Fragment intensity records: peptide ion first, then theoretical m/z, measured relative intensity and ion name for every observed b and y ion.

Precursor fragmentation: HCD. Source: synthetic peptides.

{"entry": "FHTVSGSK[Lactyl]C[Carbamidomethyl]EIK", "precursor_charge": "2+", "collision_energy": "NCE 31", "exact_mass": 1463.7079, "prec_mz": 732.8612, "peak_list": [[147.113, 19, "y(1)"], [260.197, 11, "y(2)"], [285.135, 100, "b(2)"], [386.182, 16, "b(3)"], [389.239, 1, "y(3)"], [458.730, 6, "b(8)++"], [485.251, 5, "b(4)"], [572.283, 2, "b(5)"], [590.798, 2, "y(10)++"], [629.304, 1, "b(6)"], [749.386, 1, "y(5)"], [836.418, 9, "y(6)"], [893.440, 3, "y(7)"], [916.452, 15, "b(8)"]]}

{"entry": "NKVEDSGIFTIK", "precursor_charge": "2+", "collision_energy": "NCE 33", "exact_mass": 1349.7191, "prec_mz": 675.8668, "peak_list": [[147.113, 68, "y(1)"], [243.145, 55, "b(2)"], [260.197, 24, "y(2)"], [342.214, 46, "b(3)"], [361.245, 18, "y(3)"], [508.313, 27, "y(4)"], [765.451, 18, "y(7)"], [843.421, 14, "b(8)"], [880.477, 26, "y(8)"], [1009.520, 100, "y(9)"], [1108.589, 94, "y(10)"]]}

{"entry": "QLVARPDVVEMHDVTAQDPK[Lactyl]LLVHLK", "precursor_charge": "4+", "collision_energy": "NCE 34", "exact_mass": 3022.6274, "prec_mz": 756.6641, "peak_list": [[147.113, 41, "y(1)"], [242.150, 31, "b(2)"], [260.197, 32, "y(2)"], [341.218, 10, "b(3)"], [397.256, 65, "y(3)"], [496.324, 33, "y(4)"], [510.334, 100, "y(8)++"], [568.357, 11, "b(5)"], [609.408, 52, "y(5)"], [688.361, 10, "b(12)++"], [722.492, 78, "y(6)"], [745.875, 77, "b(13)++"], [780.436, 13, "b(7)"], [795.409, 33, "b(14)++"], [845.933, 14, "b(15)++"], [881.451, 22, "b(16)++"], [922.608, 26, "y(7)"], [945.481, 34, "b(17)++"], [978.573, 8, "b(9)"], [1002.994, 47, "b(18)++"], [1019.661, 64, "y(8)"], [1051.520, 21, "b(19)++"], [1107.616, 20, "b(10)"], [1134.688, 20, "y(9)"], [1238.656, 26, "b(11)"]]}

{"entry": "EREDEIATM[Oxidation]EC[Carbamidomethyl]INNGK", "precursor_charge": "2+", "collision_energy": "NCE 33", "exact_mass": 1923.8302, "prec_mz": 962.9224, "peak_list": [[147.113, 23, "y(1)"], [204.134, 52, "y(2)"], [286.151, 7, "b(2)"], [318.177, 45, "y(3)"], [415.194, 50, "b(3)"], [432.220, 62, "y(4)"], [530.221, 46, "b(4)"], [545.304, 19, "y(5)"], [546.237, 8, "b(9)++"], [610.759, 7, "b(10)++"], [659.263, 53, "b(5)"], [755.829, 6, "y(13)++"], [772.347, 52, "b(6)"], [843.384, 64, "b(7)"], [944.432, 100, "b(8)"], [1091.467, 10, "b(9)"], [1220.510, 19, "b(10)"], [1778.732, 5, "b(15)"]]}

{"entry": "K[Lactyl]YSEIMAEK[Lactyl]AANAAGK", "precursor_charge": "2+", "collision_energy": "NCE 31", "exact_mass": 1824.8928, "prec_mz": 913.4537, "peak_list": [[147.113, 19, "y(1)"], [204.134, 29, "y(2)"], [275.171, 12, "y(3)"], [346.208, 20, "y(4)"], [364.187, 45, "b(2)"], [451.219, 24, "b(3)"], [460.251, 32, "y(5)"], [466.246, 12, "y(9)++"], [567.285, 9, "y(11)++"], [580.261, 37, "b(4)"], [602.326, 26, "y(7)"], [802.442, 15, "y(8)"], [840.401, 12, "b(15)++"], [895.423, 100, "b(7)"], [931.484, 10, "y(9)"], [1002.521, 30, "y(10)"], [1133.562, 12, "y(11)"], [1224.582, 10, "b(9)"], [1246.646, 6, "y(12)"], [1375.689, 2, "y(13)"], [1462.721, 17, "y(14)"]]}

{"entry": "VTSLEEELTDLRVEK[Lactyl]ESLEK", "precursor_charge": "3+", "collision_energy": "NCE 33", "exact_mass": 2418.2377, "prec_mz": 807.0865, "peak_list": [[147.113, 85, "y(1)"], [201.123, 68, "b(2)"], [276.155, 25, "y(2)"], [476.271, 21, "y(4)"], [651.867, 47, "y(10)++"], [759.904, 16, "y(12)++"], [807.915, 23, "b(14)++"], [816.446, 37, "y(13)++"], [880.967, 21, "y(14)++"], [945.489, 58, "y(15)++"], [1010.010, 100, "y(16)++"], [1110.068, 91, "y(18)++"], [1160.592, 22, "y(19)++"]]}

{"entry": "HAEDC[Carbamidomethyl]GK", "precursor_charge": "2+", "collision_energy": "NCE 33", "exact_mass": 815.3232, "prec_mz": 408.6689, "peak_list": [[147.113, 23, "y(1)"], [204.134, 7, "y(2)"], [209.103, 11, "b(2)"], [240.100, 4, "y(4)++"], [335.616, 5, "b(6)++"], [338.146, 100, "b(3)"], [364.165, 3, "y(3)"]]}

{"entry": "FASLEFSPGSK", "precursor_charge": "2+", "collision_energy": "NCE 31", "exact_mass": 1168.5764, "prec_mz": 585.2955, "peak_list": [[147.113, 28, "y(1)"], [219.113, 76, "b(2)"], [234.145, 11, "y(2)"], [238.129, 1, "y(5)++"], [291.166, 7, "y(3)"], [306.145, 24, "b(3)"], [376.185, 3, "y(7)++"], [388.219, 100, "y(4)"], [419.229, 3, "b(4)"], [475.251, 30, "y(5)"], [622.320, 36, "y(6)"], [751.362, 54, "y(7)"], [782.372, 1, "b(7)"], [864.446, 26, "y(8)"], [951.478, 52, "y(9)"], [1022.515, 12, "y(10)"]]}

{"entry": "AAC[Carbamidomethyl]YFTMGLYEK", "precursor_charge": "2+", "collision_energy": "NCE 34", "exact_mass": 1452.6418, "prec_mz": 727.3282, "peak_list": [[143.081, 26, "b(2)"], [147.113, 74, "y(1)"], [276.155, 22, "y(2)"], [303.112, 67, "b(3)"], [439.219, 69, "y(3)"], [466.175, 6, "b(4)"], [552.303, 19, "y(4)"], [609.324, 66, "y(5)"], [740.365, 49, "y(6)"], [841.412, 72, "y(7)"], [988.481, 100, "y(8)"], [1151.544, 42, "y(9)"], [1311.575, 9, "y(10)"]]}

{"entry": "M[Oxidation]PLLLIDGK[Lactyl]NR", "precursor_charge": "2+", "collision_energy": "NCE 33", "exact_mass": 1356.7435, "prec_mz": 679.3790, "peak_list": [[175.119, 100, "y(1)"], [245.095, 36, "b(2)"], [358.180, 62, "b(3)"], [471.264, 16, "b(4)"], [546.299, 39, "y(4)"], [661.326, 45, "y(5)"], [774.410, 48, "y(6)"], [869.480, 18, "b(8)"], [887.495, 65, "y(7)"], [1000.579, 48, "y(8)"]]}

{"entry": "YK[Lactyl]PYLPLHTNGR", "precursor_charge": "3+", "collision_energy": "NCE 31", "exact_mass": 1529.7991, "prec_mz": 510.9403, "peak_list": [[175.119, 17, "y(1)"], [232.140, 4, "y(2)"], [292.649, 12, "y(5)++"], [346.183, 9, "y(3)"], [364.187, 29, "b(2)"], [369.197, 1, "b(5)++"], [397.717, 26, "y(7)++"], [447.231, 17, "y(4)"], [454.259, 22, "y(8)++"], [461.239, 1, "b(3)"], [535.791, 1, "y(9)++"], [584.317, 34, "y(10)++"], [624.303, 4, "b(4)"], [684.375, 1, "y(11)++"], [697.374, 3, "y(6)"], [794.427, 100, "y(7)"], [834.440, 2, "b(6)"], [907.511, 22, "y(8)"], [1070.574, 9, "y(9)"], [1167.627, 1, "y(10)"]]}

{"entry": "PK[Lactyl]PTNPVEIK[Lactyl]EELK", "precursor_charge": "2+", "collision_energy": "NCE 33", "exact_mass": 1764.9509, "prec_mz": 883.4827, "peak_list": [[147.113, 42, "y(1)"], [260.197, 15, "y(2)"], [298.176, 100, "b(2)"], [389.239, 8, "y(3)"], [468.245, 10, "b(8)++"], [518.282, 19, "y(4)"], [718.398, 16, "y(5)"], [831.482, 14, "y(6)"], [960.525, 16, "y(7)"], [1048.567, 20, "b(9)"]]}